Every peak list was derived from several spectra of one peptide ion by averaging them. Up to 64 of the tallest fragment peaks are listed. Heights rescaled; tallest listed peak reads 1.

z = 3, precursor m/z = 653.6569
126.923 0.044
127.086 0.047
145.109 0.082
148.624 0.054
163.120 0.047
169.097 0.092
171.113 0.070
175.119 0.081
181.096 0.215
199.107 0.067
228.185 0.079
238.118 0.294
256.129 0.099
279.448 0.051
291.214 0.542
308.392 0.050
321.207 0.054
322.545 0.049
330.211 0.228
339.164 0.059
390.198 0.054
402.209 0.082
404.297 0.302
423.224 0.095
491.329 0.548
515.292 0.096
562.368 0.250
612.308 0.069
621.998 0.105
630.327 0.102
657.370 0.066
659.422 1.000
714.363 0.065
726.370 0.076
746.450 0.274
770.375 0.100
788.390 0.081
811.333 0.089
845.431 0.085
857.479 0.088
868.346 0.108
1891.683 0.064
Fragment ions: y1 +K[+144.1021] at 291.214, y2 +L at 404.297, y3 +S at 491.329, y4 +A at 562.368, y5 +P at 659.422, y5++ at 330.211, y6 +S at 746.450, y5-H2O++ at 321.207, y7-H2O at 857.479, b3-H3PO4 at 402.209, b4-H3PO4 at 515.292, b6-H2O at 811.333, b7-H3PO4 at 788.390, b7-H2O at 868.346, internal PA at 169.097, internal PT-CO at 171.113, internal PT-H2O at 181.096, internal PT at 199.107, internal TGP-H2O at 238.118, internal TGP at 256.129, whole tag at 145.109
Best candidate: [+144.1021]-STS[+79.9663]IDTGPTESPASLK[+144.1021]
Match probability: 0.55
Alternative assignments: [+144.1021]-ST[+79.9663]SIDTGPTESPASLK[+144.1021] - 0.25; [+144.1021]-S[+79.9663]TSIDTGPTESPASLK[+144.1021] - 0.20
Protein: Intersectin-1 (Itsn1, Q9Z0R4) | Organism: Mus musculus

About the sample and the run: The sample material stems from Mus musculus. The experiment used HCD for fragmentation.